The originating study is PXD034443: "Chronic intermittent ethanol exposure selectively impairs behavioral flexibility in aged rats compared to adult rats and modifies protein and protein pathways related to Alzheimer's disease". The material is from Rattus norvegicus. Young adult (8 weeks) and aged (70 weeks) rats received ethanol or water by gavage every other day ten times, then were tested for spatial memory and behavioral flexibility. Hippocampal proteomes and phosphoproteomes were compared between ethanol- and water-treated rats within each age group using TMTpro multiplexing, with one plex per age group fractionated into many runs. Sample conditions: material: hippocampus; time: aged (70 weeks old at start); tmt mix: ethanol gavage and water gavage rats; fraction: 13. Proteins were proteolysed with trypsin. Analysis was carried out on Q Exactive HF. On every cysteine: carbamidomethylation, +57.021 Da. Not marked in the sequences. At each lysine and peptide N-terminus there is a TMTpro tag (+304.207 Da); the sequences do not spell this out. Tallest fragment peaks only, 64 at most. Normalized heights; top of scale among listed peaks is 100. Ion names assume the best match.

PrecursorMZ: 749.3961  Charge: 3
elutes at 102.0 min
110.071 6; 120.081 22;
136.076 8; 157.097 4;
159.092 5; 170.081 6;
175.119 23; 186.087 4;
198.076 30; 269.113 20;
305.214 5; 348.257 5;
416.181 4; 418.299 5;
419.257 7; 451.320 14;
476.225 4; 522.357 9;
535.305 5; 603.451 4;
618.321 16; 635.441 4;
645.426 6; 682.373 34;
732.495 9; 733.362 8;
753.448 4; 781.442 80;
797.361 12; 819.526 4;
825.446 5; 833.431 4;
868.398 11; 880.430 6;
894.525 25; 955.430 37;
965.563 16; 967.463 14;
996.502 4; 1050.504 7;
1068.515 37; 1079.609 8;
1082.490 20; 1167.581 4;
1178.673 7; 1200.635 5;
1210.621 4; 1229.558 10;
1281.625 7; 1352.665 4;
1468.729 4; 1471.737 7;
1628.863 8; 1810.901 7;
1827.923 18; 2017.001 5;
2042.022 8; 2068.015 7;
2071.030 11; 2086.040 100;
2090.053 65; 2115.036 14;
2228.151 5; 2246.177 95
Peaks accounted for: parent = 2246.177, b(4) = 781.442, y(9) = 1068.515, y(8) = 955.430, b(3) = 682.373, b(5) = 894.525, y(1) = 175.119, Imm-F = 120.081, b(6) = 965.563, y(6) = 797.361, y(7) = 868.398, b(7) = 1079.609, y(11) = 1281.625, b(8) = 1178.673, y(9)-H2O = 1050.504, b(2) = 535.305, tag ion = 305.214, y(10) = 1167.581, y(12) = 1352.665, a(4) = 753.448, ASQE internal = 416.181
Putative IDs:
#1 ETFVIANVLSASQEFMR: 0.99
Chemical formula: C94[13C]7H161N23[15N]2O30S
Calculated monoisotopic mass: 2245.1737 Da
Neutral mass: 2245.166 Da